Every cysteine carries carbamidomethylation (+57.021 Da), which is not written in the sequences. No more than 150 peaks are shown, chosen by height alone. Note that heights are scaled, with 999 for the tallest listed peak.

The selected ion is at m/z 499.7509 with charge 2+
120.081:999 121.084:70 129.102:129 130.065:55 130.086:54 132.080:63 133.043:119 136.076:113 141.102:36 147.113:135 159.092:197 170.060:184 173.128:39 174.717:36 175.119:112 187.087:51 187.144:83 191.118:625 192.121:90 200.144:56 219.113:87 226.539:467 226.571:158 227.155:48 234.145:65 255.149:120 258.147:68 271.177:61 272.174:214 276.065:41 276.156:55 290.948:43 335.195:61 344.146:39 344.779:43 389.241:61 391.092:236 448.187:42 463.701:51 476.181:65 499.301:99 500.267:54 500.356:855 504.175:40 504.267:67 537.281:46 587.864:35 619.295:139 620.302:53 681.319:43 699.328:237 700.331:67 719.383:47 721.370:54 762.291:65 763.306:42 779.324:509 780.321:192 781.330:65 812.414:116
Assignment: WISYNTSK
Conf.: 99%
Formula: C46H67N11O14
Monoisotopic mass: 997.4869 Da
Precursor mass error: +0.4 ppm
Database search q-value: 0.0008
Neutral mass: 997.487 Da
Residues the ladder does not order: S3-N5
Explained peaks:
129.102,y1-H2O
130.086,y1-NH3
136.076,imm Y
147.113,y1
159.092,imm W
234.145,y2
272.174,a2
335.195,y3
681.319,y6-H2O
699.328,y6
700.331,y6 M+1
812.414,y7
Likely also present: AFCDDLEK, 2+, precursor 499.22. Ions: b2 219.113, y2 276.156, y3 389.241, y4 504.267, y5 619.295, y6 779.324

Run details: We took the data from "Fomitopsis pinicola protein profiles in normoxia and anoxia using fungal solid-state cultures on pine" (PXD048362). Sampled organism(s): Fomitopsis pinicola. Digestion protease: trypsin. The mass spectrometer was Orbitrap Exploris 480.